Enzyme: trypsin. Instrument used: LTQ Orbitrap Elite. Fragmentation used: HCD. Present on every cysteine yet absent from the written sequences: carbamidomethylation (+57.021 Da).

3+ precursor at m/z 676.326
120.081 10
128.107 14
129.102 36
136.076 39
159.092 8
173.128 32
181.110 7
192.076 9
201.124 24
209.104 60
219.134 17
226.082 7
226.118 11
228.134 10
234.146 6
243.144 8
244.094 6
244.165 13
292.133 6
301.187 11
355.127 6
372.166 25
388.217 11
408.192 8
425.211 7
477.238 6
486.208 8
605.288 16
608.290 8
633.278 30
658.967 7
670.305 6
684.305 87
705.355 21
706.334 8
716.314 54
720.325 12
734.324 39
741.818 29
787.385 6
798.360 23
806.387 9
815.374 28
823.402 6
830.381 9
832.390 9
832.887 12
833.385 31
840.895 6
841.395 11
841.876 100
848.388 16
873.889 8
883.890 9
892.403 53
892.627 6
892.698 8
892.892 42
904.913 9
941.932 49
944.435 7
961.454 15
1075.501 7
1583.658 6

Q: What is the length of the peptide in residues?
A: 18 residues.

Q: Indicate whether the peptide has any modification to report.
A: No, none.

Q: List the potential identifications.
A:
* AHYGGFTVQNEANKYQIS 99%

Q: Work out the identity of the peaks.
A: {"120.081": "F immonium", "136.076": "Y immonium", "181.110": "a2", "201.124": "y2-H2O", "209.104": "b2", "219.134": "y2", "372.166": "b3", "408.192": "b8-H2O²⁺", "486.208": "b5", "633.278": "b6", "706.334": "a7", "716.314": "b7-H2O", "734.324": "b7", "815.374": "b8-H2O", "832.390": "b15-NH3²⁺", "832.887": "b15-NH3²⁺ isotope", "833.385": "b8", "840.895": "b15²⁺", "841.395": "b15²⁺ isotope", "904.913": "b16²⁺", "944.435": "b9-NH3", "961.454": "b9", "1075.501": "b10"}

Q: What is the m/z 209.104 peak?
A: At m/z 209.104 the ion is b2, which denotes the first 2 residues (AH), charge 1+.

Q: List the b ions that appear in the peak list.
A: b2, b3, b5, b6, b7, b8, b9, b10, b15 and b16.

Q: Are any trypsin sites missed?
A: 1, on the C-terminal side of K14.

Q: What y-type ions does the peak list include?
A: y2.